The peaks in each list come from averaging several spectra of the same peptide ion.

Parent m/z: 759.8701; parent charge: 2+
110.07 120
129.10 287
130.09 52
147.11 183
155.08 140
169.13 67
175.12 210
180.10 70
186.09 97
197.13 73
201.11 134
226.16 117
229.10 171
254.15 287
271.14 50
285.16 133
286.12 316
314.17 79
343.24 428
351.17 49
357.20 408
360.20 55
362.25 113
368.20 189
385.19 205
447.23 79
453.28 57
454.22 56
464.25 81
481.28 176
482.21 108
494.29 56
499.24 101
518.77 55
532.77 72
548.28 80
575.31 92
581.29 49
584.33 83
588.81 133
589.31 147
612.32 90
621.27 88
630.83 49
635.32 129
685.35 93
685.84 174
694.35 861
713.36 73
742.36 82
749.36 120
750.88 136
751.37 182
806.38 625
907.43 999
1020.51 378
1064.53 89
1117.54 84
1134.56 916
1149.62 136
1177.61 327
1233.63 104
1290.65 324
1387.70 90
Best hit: MPGVNLTGNSTSGQR
Certainty: 99%
Mods: none
Molecular formula: C60H103N21O23S
Monoisotopic mass: 1517.7256 Da
Explained intensity: 72%
Protein match: Ferrienterobactin receptor (fepA, P05825)
Taxon: Escherichia coli
Stretches of unproven order: G13-Q14
Peak labels: y9 907.43; y11 1134.56; y14++ 694.35; y8 806.38; a4 357.20; y10 1020.51; y13 1290.65; b3 286.12; int. PGV 254.15; y1 175.12; b4 385.19; int. PGVN 368.20; p-H2O++ isotope 751.37; int. PGVNL 481.28; y14-NH3++ 685.84; b2 229.10; int. PG 155.08; p-H2O++ 750.88; a2 201.11; y6 635.32; y7 749.36; b5-NH3 482.21; y12 1233.63; b5 499.24; int. GQ 186.09; y14-H2O++ 685.35; y14 1387.70; b6 612.32; y11-NH3 1117.54; a6 584.33; y5 548.28; y4 447.23; b7 713.36; y9++ 454.22; y3 360.20; int. GVN 271.14

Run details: Origin (species): Escherichia coli. Dissociation method: HCD.